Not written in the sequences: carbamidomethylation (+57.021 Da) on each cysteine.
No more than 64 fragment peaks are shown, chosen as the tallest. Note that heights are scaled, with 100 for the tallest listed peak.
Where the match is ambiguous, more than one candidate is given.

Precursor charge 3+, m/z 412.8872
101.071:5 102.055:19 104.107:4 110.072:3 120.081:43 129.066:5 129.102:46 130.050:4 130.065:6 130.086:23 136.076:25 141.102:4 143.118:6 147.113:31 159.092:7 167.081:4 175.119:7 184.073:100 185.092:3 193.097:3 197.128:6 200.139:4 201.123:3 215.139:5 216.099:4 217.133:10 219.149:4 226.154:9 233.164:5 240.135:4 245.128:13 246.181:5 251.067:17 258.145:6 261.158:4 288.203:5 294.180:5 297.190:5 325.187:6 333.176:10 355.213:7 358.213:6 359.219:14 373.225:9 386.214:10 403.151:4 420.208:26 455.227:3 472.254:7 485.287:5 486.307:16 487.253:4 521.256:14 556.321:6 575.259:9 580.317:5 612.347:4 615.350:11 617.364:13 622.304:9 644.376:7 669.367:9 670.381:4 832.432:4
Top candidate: KPFLETTSGEK
Posterior probability: 99%
PTMs: none; Molecular formula: C55H89N13O19; Calculated monoisotopic mass: 1235.6398 Da; Precursor mass error: +0.0 ppm; Cleavages seen: 8 of 10; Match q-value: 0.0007; Protein's organism: Chlorella vulgaris; Order not shown by the fragments: K1-P2, G9-E10
Identified fragments: 102.055 is imm(E); 120.081 is imm(F); 129.102 is y1-H2O; 130.086 is y1-NH3; 147.113 is y1; 226.154 is b2; 258.145 is y2-H2O; 333.176 is y3; 355.213 is b3-H2O; 358.213 is internal-PFL; 373.225 is b3; 420.208 is y4; 486.307 is b4; 487.253 is internal-PFLE; 521.256 is y5; 615.350 is b5; 622.304 is y6

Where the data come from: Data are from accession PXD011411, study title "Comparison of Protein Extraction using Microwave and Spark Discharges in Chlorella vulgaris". The sample under study is from Chlorella vulgaris. Pellets bead-homogenised in TRIS/NaCl/TCEP buffer with CHAPS rinse; acetone precipitation, TCEP reduction, iodoacetamide alkylation, trypsin digestion, C18 stage-tip desalting; nano-LC reversed-phase C18 245 min gradient on Q Exactive, DDA Top10 HCD, label-free. Sample conditions: material: whole cells; treatment: spark discharge; extract: pellet; time: directly processed. The proteins were cleaved with trypsin. Fragmentation was carried out by HCD, with Q Exactive as the instrument.